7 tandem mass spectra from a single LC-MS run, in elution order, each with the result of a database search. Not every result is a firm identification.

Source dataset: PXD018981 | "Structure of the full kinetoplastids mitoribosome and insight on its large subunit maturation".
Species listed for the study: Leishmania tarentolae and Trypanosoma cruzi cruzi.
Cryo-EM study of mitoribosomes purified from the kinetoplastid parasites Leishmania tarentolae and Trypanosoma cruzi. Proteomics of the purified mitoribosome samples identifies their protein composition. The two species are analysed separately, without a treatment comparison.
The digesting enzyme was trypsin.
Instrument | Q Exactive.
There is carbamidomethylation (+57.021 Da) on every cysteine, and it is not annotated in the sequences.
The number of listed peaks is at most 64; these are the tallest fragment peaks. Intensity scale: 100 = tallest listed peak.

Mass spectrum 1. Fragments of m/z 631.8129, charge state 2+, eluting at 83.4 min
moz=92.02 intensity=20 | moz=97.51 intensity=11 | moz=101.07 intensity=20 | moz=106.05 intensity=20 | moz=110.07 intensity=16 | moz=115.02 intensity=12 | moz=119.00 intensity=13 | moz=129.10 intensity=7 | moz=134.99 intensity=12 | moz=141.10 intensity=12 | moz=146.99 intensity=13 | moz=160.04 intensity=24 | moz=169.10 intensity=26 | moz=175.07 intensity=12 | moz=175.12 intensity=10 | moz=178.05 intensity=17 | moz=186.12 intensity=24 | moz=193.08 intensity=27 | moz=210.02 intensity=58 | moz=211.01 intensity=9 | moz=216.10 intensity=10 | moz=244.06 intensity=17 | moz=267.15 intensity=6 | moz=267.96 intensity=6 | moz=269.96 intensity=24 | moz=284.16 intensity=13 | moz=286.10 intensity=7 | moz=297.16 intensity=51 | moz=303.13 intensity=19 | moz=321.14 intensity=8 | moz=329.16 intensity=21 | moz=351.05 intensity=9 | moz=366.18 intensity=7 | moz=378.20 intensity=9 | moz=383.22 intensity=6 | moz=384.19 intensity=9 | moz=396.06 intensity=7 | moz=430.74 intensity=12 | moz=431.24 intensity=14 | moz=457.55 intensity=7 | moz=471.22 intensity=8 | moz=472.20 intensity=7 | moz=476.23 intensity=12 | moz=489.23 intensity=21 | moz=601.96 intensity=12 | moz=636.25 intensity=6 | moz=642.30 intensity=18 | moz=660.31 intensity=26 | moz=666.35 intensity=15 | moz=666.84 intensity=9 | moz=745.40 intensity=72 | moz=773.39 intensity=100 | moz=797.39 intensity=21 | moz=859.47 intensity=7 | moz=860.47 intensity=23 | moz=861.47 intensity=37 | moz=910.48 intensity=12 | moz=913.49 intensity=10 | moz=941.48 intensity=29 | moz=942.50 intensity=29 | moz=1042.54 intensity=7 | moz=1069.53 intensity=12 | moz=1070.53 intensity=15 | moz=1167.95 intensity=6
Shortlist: {"RGDFPSLPAQSS via the M+1 peak": 0.99}
Chemical formula: C54H84N16O19
Protein: Uncharacterized protein (ECC02_005548, A0A7J6Y516)
Position in protein: 307-318
Species: Trypanosoma cruzi
Annotation: 101.07 (imm Q); 106.05 (y1); 175.07 (y2-H2O); 193.08 (y2); 297.16 (internal PAQ); 303.13 (y3-H2O); 321.14 (y3); 329.16 (b3); 378.20 (b7-H2O²⁺); 384.19 (internal PAQS); 471.22 (y5-H2O); 472.20 (y5-NH3); 476.23 (b4); 489.23 (y5); 642.30 (b6-H2O); 660.31 (b6); 745.40 (a7); 773.39 (b7); 913.49 (a9); 941.48 (b9); 942.50 (b9 isotope); 1069.53 (b10); 1070.53 (b10 isotope)

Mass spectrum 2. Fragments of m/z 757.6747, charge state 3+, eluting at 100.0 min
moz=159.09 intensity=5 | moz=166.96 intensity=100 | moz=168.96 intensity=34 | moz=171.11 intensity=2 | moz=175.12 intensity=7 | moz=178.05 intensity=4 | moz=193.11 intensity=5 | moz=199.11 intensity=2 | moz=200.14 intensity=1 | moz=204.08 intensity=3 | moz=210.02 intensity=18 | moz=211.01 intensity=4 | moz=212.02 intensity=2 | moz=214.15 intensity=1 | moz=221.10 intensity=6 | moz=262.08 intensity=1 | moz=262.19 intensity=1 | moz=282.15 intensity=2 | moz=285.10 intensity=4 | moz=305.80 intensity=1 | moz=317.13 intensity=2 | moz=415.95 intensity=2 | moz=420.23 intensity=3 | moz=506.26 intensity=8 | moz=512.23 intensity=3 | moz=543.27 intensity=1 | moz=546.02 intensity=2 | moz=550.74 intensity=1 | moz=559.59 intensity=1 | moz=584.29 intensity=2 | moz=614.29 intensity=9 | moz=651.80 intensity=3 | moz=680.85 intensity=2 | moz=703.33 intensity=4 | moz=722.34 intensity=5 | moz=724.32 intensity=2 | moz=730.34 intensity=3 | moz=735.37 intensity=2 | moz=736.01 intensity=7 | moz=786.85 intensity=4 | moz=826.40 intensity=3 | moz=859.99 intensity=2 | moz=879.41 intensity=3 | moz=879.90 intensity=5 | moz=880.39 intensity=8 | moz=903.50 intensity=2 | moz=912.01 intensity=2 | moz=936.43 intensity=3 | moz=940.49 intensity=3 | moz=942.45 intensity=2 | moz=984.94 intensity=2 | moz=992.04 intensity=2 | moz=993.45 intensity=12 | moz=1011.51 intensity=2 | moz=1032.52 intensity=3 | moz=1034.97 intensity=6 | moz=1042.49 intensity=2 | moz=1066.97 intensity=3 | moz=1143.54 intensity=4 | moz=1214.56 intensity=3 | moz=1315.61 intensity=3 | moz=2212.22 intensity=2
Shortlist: {"HM(ox)NLWETDTDASNNRFFR via the M+1 peak": 0.99}
Chemical formula: C97H140N30O32S
Annotation: 159.09 (imm W); 175.12 (y1); 221.10 (b2-CH4SO); 285.10 (b2); 506.26 (y8²⁺); 512.23 (b4); 614.29 (y10²⁺); 722.34 (y12²⁺); 736.01 (prec-CH4SO³⁺); 786.85 (y13²⁺); 879.90 (y14²⁺); 880.39 (y14²⁺ isotope); 936.43 (y15²⁺); 940.49 (y7); 984.94 (y16-NH3²⁺); 993.45 (y16²⁺); 1011.51 (y8); 1034.97 (y17-CH4SO²⁺); 1066.97 (y17²⁺)

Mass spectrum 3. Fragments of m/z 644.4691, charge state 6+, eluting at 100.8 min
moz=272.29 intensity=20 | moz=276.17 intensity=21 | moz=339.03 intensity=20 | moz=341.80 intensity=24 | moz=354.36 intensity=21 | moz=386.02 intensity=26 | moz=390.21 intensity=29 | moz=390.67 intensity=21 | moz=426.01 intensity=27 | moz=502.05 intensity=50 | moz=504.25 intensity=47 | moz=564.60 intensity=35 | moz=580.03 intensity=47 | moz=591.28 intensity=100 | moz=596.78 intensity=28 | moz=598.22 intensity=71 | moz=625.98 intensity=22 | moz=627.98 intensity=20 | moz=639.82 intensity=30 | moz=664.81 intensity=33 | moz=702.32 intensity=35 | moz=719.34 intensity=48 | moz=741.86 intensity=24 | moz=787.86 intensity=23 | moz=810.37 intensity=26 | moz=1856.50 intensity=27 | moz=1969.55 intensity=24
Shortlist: {"KVDHFHANNQYQHAWPLLSHDDLGNSDQSNNTR via the M+3 peak": 0.40, "KVDHFHAN(deam)NQYQHAWPLLSHDDLGNSDQSNNTR via the M+2 peak": 0.10, "KVDHFHANN(deam)QYQHAWPLLSHDDLGNSDQSNNTR via the M+2 peak": 0.05, "other": 0.45}
Deamidation and a 13C precursor both add about 1 Da.
Annotation for the leading candidate: 276.17 (y2); 390.21 (y3); 504.25 (y4); 591.28 (y5); 702.32 (y6-NH3); 719.34 (y6); 810.37 (b13²⁺)

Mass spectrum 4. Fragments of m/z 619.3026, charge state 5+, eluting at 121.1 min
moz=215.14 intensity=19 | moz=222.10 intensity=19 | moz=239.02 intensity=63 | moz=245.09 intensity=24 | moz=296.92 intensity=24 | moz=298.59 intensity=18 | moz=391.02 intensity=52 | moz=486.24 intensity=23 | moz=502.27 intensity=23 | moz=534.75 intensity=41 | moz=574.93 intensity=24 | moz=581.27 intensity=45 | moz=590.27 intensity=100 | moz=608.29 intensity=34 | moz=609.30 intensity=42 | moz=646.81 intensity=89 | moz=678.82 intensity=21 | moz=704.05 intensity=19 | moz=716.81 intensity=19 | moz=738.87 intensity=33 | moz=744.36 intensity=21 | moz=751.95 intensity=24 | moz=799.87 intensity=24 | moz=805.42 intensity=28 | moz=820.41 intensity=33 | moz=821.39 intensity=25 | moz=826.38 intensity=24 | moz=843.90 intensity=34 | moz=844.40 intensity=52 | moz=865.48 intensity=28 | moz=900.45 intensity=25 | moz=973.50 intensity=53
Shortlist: {"GREQHPMNTQLLAQMEGAQKDLEHMAK via the M+1 peak": 0.90}
Chemical formula: C128H211N41O42S3
Annotation: 486.24 (y4); 581.27 (b10-H2O²⁺); 590.27 (b10²⁺); 608.29 (b5); 609.30 (b5 isotope); 646.81 (b11²⁺); 738.87 (b13²⁺); 744.36 (y13²⁺); 799.87 (y14-NH3²⁺); 826.38 (y7-NH3); 843.90 (y15²⁺); 844.40 (y15²⁺ isotope); 900.45 (y16²⁺)

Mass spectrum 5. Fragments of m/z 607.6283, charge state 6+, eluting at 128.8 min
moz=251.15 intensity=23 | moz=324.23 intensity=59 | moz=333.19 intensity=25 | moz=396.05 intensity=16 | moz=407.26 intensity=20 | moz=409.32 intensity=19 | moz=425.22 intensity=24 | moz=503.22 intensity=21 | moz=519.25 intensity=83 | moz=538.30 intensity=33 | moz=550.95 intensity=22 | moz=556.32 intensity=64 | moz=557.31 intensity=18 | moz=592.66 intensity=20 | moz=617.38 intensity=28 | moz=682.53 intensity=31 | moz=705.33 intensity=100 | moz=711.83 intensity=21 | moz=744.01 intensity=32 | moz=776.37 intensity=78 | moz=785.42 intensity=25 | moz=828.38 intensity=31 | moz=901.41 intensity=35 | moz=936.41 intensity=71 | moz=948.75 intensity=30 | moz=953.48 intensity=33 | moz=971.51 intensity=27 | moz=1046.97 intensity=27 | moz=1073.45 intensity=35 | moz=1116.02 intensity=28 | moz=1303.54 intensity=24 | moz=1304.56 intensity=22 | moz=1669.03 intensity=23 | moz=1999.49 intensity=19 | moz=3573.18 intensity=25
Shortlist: {"TMPLLIGAAADENLHGMHLTHLTEHCAWGESAR via the M+1 peak": 0.90}
Chemical formula: C156H243N47O48S3
Annotation: 251.15 (internal LH); 324.23 (internal PLL); 333.19 (y3); 425.22 (b4-H2O); 519.25 (y5); 538.30 (b5-H2O); 556.32 (b5); 705.33 (y6); 744.01 (y19³⁺); 776.37 (y7); 936.41 (y8); 1046.97 (y18²⁺); 1073.45 (y9); 1303.54 (y11)

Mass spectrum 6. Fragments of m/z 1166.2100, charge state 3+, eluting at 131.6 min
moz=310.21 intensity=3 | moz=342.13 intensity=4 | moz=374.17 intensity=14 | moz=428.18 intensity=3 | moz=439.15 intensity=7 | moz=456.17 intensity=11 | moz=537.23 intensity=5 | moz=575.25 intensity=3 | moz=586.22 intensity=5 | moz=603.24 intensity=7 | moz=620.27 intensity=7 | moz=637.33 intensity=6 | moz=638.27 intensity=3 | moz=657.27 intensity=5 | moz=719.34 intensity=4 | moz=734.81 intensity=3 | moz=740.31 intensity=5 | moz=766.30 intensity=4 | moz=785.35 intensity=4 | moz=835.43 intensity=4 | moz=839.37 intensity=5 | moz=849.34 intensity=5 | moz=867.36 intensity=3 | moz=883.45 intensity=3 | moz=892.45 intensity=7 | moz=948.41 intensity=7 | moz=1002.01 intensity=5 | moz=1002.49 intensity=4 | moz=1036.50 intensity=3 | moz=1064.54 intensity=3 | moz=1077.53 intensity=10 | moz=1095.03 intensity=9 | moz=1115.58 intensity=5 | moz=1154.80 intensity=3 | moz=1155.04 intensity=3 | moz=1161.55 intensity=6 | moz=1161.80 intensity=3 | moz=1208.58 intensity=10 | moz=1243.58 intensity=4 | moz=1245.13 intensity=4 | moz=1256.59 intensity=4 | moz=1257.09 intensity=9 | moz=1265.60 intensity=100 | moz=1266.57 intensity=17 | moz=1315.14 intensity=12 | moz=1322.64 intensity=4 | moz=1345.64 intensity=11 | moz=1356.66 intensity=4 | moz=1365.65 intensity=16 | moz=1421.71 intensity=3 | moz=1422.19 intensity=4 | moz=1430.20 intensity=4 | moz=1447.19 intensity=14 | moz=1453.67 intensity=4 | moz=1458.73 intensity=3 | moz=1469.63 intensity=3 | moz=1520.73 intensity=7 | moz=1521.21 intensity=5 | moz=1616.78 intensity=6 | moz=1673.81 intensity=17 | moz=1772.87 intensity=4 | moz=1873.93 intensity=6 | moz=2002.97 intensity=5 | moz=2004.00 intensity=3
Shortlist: {"DNPEFYTVPEDSVETVGGTLHMGQGPTPTTYR via the M+1 peak": 0.99}
Chemical formula: C152H227N39O54S
Annotation: 342.13 (internal PED); 374.17 (internal PEF); 428.18 (a4); 439.15 (b4-NH3); 456.17 (b4); 537.23 (internal PEFY); 575.25 (a5); 586.22 (b5-NH3); 603.24 (b5); 637.33 (y5); 657.27 (internal PEDSVE); 766.30 (b6); 835.43 (y7); 849.34 (b7-H2O); 867.36 (b7); 892.45 (y8); 948.41 (b8-H2O); 1002.49 (y9-H2O); 1077.53 (y10); 1095.03 (y21²⁺); 1208.58 (y11); 1256.59 (y24-H2O²⁺); 1257.09 (y24-NH3²⁺); 1265.60 (y24²⁺); 1315.14 (y25²⁺); 1345.64 (y12); 1356.66 (y26-H2O²⁺); 1365.65 (y26²⁺); 1447.19 (y27²⁺); 1458.73 (y13); 1520.73 (y28²⁺); 1616.78 (y15); 1673.81 (y16); 1772.87 (y17); 1873.93 (y18); 2002.97 (y19)

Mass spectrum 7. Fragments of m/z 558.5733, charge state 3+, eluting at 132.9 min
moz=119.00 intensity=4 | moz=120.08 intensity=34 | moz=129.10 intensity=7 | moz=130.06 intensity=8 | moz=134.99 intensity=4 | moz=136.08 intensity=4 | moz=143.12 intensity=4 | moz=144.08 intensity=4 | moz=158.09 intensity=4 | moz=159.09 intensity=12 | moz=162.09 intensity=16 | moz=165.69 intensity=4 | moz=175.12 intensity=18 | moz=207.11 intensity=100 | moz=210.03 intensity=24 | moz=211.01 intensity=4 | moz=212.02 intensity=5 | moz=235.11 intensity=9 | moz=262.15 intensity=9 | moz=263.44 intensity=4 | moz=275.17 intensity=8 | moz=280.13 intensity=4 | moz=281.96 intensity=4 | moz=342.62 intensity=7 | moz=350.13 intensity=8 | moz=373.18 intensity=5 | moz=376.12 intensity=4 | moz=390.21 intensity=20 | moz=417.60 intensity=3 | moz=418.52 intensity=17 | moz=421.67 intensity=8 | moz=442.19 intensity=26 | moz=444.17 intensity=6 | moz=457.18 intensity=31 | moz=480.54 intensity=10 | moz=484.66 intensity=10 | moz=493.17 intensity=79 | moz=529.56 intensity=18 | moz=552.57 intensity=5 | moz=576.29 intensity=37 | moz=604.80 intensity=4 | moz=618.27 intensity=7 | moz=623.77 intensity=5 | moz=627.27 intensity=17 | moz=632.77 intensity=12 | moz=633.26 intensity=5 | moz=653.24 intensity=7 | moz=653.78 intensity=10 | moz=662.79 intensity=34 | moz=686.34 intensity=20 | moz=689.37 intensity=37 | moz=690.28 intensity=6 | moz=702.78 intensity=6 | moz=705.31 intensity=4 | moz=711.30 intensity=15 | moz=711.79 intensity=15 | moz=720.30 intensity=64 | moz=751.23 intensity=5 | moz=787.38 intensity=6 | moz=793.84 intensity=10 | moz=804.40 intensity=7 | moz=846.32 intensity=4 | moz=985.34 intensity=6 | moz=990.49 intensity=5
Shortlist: not identified